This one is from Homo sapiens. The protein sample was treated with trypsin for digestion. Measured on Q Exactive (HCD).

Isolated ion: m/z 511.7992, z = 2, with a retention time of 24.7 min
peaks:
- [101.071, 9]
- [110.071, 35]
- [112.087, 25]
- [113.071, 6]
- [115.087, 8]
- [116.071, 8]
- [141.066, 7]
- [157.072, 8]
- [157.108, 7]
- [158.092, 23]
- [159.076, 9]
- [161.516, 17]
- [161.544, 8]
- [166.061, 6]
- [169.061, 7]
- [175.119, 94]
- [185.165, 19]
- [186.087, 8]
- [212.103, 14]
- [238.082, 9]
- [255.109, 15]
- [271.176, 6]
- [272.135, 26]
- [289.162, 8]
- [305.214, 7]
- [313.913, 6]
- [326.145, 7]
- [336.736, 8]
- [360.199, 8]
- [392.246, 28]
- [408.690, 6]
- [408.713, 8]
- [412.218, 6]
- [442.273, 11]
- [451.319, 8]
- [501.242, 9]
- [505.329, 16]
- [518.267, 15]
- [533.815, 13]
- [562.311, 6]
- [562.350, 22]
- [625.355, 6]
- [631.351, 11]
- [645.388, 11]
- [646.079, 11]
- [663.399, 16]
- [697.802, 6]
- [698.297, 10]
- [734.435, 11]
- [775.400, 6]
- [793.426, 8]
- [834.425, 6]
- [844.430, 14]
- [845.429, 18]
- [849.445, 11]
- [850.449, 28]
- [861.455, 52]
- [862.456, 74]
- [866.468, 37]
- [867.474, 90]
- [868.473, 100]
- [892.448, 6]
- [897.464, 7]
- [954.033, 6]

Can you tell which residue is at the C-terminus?
R = arginine.

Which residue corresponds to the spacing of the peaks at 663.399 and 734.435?
The gap amounts to 71.036; the matching residue is alanine (A) at residue mass 71.037.

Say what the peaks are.
y1 +R at 175.119; y2 +N at 289.162; y3 +A at 360.199; y5 +GT at 518.267; y6 +I at 631.351; b1 +(tmtpro)-S at 392.246; b2 +I at 505.329; b3 +G at 562.350; b4 +T at 663.399; b5 +A at 734.435; y1-H2O at 157.108; y1-NH3 at 158.092; y2-NH3 at 272.135; y5-NH3 at 501.242; b4-H2O at 645.388; R-NH3 immonium at 112.087; whole tag at 305.214

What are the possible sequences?
(tmtpro)-SIGTANR
Match probability: 99%

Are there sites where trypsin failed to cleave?
Count: 0.